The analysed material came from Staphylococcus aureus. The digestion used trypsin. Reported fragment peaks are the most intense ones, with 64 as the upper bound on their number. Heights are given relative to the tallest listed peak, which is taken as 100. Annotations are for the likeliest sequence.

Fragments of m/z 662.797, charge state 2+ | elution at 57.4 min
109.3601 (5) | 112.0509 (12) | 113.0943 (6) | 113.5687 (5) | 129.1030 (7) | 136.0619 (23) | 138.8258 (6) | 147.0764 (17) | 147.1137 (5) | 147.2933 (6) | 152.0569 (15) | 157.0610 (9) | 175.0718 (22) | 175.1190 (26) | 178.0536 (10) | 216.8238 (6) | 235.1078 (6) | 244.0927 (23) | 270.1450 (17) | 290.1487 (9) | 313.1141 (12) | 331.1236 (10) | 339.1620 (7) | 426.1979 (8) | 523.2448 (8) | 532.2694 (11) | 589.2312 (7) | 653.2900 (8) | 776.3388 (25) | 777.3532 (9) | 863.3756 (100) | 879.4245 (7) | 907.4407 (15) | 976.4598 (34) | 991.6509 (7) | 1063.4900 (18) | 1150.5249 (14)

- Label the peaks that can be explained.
  a_2: 147.0764
b_2-18: 157.0610
b_2: 175.0718
y_1: 175.1190
b_3-18: 244.0927
y_2: 290.1487
b_4-18: 331.1236
y_9-18^2+: 523.2448
y_4: 532.2694
y_6: 776.3388
y_7: 863.3756
y_8: 976.4598
y_9: 1063.4900
y_10: 1150.5249

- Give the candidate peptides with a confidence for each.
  {"SSSSLSDEEIDR": "high, 99%"}

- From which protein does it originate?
  Chaperone protein DnaK (dnaK, P45554), residues 473 to 484; it is shared, with other genes numbering 1.

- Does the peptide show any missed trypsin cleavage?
  Zero missed sites.

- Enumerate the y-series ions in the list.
  y1, y2, y4, y6, y7, y8, y9 and y10.

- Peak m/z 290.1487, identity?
  Ion y_2 is the peak at m/z 290.1487: the last 2 residues (DR), charge 1+.